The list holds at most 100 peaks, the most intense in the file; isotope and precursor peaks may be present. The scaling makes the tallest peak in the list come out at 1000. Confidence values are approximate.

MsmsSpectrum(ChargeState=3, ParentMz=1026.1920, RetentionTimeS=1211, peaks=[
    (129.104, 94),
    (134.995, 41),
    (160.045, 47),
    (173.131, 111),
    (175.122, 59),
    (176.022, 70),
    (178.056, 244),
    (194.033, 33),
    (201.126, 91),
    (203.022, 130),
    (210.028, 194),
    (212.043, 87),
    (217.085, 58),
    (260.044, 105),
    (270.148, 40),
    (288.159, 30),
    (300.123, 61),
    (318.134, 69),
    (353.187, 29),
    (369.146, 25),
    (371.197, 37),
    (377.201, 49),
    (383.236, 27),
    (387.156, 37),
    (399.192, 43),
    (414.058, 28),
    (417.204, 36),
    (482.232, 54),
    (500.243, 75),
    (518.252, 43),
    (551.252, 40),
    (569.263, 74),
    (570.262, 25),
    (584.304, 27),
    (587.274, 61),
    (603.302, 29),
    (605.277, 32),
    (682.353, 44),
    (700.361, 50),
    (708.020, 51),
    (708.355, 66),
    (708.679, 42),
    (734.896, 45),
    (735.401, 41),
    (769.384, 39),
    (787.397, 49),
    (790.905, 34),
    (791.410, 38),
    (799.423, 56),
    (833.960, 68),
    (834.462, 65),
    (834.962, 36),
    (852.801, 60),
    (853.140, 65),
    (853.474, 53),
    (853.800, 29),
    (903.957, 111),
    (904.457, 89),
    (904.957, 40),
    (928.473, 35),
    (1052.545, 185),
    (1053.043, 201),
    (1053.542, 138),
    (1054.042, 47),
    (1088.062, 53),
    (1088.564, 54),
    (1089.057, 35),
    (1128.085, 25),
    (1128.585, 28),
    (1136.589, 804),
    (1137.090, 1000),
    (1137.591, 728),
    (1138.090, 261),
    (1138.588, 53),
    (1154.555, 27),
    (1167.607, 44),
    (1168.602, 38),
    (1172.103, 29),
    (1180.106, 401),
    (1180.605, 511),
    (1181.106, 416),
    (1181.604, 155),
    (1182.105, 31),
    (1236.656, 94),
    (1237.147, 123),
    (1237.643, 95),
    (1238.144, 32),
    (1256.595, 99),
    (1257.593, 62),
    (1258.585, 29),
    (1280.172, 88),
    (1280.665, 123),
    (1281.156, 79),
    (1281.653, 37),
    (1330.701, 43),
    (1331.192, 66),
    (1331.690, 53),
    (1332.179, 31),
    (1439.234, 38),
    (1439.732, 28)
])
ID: TVSETSLSPAPSLPEAAQRPEEPVPEAMR, 90%
Calculated mass: 3075.5183 Da; Mass error: +11.7 ppm; Stretches of unproven order: T1-V2, P11-L13, P14-E15, A16-R19, P20-E21, P23-V24, P25-E26, A27-M28
Identified fragments: y1+ at 175.122; y3+ at 377.201; y5+ at 603.302; y7+ at 799.423; y8+ at 928.473; y10+ at 1154.555; y14++ at 790.905; y16++ at 903.957; y19++ at 1052.545; y20++ at 1088.062; y21++ at 1136.589; y22++ at 1180.106; y23++ at 1236.656; y24++ at 1280.172; y25++ at 1330.701; b2+ at 201.126; b3+ at 288.159; b4+ at 417.204; b5+ at 518.252; y21-NH3++ at 1128.085; b3-H2O+ at 270.148; b4-H2O+ at 399.192; b5-H2O+ at 500.243; b6-H2O+ at 587.274; b7-H2O+ at 700.361; b8-H2O+ at 787.397; a2+ at 173.131; internal SE at 217.085; internal SET-H2O at 300.123; internal SET at 318.134; internal SPAP at 353.187; y14++ M+1 at 791.410; y16++ M+1 at 904.457; y16++ M+2 at 904.957; y19++ M+1 at 1053.043; y19++ M+2 at 1053.542; y19++ M+3 at 1054.042; y20++ M+1 at 1088.564; y20++ M+2 at 1089.057; y21-NH3++ M+1 at 1128.585; y21++ M+1 at 1137.090; y21++ M+2 at 1137.591; y21++ M+3 at 1138.090; y22++ M+1 at 1180.605; y22++ M+2 at 1181.106; y22++ M+3 at 1181.604; y24++ M+1 at 1280.665; y24++ M+2 at 1281.156; y24++ M+3 at 1281.653; y25++ M+1 at 1331.192; y25++ M+2 at 1331.690

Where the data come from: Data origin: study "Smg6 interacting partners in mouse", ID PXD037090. The sample was obtained from Mus musculus. Sample details: material: testis lysate; treatment: immunoprecipitation with anti-SMG7. Protease used: trypsin. The mass spectrometer used was LTQ Orbitrap Elite, with HCD as the fragmentation method.